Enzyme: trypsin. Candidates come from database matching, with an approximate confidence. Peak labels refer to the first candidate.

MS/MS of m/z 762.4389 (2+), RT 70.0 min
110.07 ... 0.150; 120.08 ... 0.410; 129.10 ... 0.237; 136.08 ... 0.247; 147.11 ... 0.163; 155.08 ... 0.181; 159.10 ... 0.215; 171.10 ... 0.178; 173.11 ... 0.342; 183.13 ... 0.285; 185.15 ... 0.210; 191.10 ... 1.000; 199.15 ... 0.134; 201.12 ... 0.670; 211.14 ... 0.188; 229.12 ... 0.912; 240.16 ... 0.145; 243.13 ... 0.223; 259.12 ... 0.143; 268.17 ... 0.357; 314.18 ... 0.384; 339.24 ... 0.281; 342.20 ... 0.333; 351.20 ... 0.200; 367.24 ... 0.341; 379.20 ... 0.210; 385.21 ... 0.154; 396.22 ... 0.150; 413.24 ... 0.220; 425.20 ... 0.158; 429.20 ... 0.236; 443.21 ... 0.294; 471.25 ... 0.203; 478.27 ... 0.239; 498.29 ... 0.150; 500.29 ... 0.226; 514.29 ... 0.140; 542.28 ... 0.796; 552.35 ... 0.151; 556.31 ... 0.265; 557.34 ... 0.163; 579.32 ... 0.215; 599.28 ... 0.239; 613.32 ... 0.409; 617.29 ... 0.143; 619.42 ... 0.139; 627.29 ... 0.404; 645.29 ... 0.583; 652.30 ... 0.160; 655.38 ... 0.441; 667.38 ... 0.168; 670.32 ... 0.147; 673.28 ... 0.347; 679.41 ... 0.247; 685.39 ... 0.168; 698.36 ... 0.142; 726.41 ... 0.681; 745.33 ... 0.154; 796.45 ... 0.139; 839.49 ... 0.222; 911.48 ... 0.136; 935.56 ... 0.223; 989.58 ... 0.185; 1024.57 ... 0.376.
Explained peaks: 191.10 is y2 +TA, 685.39 is y7, 229.12 is b2 +VE, 342.20 is b3 +I, 471.25 is b4 +E, 542.28 is b5 +A, 655.38 is b6 +I, 726.41 is b7 +A, 839.49 is b8 +I, 1024.57 is b10 +QG, 667.38 is y7-H2O, 514.29 is a5, 268.17 is int(GPL), 367.24 is int(GPLV), 396.22 is int(IQGP), 443.21 is int(EIEA)
Rank 1: VEIEAIAIQGPLVTA
Confidence: very strong, 99%
Modifications: none
Chemical formula: C69H118N16O22
Monoisotopic mass: 1522.8607 Da
Precursor error: +1.7 ppm
Intensity explained: 37%
Backbone bonds with an ion: 9 of 14
Measured neutral mass: 1522.863 Da